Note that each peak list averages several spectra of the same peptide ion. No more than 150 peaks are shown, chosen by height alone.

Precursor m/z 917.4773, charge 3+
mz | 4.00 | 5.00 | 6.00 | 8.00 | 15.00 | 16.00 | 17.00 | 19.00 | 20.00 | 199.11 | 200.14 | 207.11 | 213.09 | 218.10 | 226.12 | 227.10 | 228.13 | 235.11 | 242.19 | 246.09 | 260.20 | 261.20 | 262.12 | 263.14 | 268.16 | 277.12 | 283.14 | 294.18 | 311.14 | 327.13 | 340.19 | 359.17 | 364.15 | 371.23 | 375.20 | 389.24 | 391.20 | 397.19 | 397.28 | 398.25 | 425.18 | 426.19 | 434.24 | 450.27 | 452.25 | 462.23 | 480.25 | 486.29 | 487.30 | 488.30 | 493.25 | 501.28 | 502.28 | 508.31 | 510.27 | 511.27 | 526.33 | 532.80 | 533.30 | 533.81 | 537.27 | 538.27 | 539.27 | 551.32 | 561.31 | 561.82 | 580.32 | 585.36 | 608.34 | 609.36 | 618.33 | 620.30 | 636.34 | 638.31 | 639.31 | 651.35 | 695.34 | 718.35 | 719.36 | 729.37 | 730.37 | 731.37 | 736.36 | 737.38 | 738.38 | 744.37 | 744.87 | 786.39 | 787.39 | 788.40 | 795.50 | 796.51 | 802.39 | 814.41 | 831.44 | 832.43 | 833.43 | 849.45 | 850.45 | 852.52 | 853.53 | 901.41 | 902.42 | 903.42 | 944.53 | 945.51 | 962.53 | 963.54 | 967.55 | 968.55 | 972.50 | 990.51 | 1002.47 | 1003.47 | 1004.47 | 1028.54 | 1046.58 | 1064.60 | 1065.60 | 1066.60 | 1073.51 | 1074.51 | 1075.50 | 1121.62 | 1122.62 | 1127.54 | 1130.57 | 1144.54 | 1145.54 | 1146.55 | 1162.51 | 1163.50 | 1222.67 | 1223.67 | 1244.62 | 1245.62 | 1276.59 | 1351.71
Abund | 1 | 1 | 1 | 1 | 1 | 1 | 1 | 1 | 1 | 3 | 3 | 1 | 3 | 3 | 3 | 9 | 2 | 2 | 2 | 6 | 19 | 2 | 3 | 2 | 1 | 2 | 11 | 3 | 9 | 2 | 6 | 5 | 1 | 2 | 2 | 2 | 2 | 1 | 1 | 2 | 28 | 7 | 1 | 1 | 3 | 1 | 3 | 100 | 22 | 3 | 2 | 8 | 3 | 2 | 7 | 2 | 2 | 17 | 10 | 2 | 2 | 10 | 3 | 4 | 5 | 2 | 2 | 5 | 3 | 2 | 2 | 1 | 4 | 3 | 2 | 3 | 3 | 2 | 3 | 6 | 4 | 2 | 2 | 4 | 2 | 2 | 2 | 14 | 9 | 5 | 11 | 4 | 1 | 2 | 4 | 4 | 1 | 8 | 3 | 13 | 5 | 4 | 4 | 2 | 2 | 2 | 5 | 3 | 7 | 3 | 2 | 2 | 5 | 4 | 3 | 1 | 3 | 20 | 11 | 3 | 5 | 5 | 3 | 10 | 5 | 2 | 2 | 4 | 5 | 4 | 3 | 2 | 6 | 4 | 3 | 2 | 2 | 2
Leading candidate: YFN(deam)LPTILTTSFETGPN(deam)GPLVPELK (secure)
Modified residues: deamidation on N3 and deamidation on N17
Formula: C129H196N26O40
Monoisotopic mass: 2749.4102 Da
Matched intensity: 49%
Backbone bonds with an ion: 12 of 24
Protein match: Probable hydrolase YcaC (ycaC, P21367)
Protein positions: 49-73
Order not fixed by the main ion series: Y1-F2, N3-F12, P19-L20, L24-K25
Marked peaks: y2 +LK = 260.20 | y3 +E = 389.24 | y4 +P = 486.29 | y5 +V = 585.36 | y7 +PL = 795.50 | y7++ = 398.25 | y8 +G = 852.52 | y9 +N(deam) = 967.55 | y10++ +P = 532.80 | y11 +G = 1121.62 | y11++ = 561.31 | y12 +T = 1222.67 | y13 +E = 1351.71 | b2 +YF = 311.14 | y2-H2O = 242.19 | y3-H2O = 371.23 | b7-H2O = 832.43 | b8-H2O = 945.51 | a2 = 283.14 | internal PT = 199.11 | internal SF-CO = 207.11 | internal PN(deam) = 213.09 | internal PE = 227.10 | internal SF = 235.11 | internal GPL = 268.16 | internal FE = 277.12 | internal GPN(deam)G = 327.13 | internal PEL = 340.19 | internal SFE = 364.15 | internal PN(deam)GPL = 480.25 | internal PTILT = 526.33 | y2 isotope = 261.20 | y4 isotope = 487.30 | y4 2nd isotope = 488.30 | y10++ isotope = 533.30 | y10++ 2nd isotope = 533.81 | y11++ isotope = 561.82 | y7 isotope = 796.51 | b7-H2O isotope = 833.43 | y8 isotope = 853.53 | y9 isotope = 968.55 | y11 isotope = 1122.62 | y12 isotope = 1223.67

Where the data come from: Sampled organism(s): Escherichia coli. Fragmentation = HCD.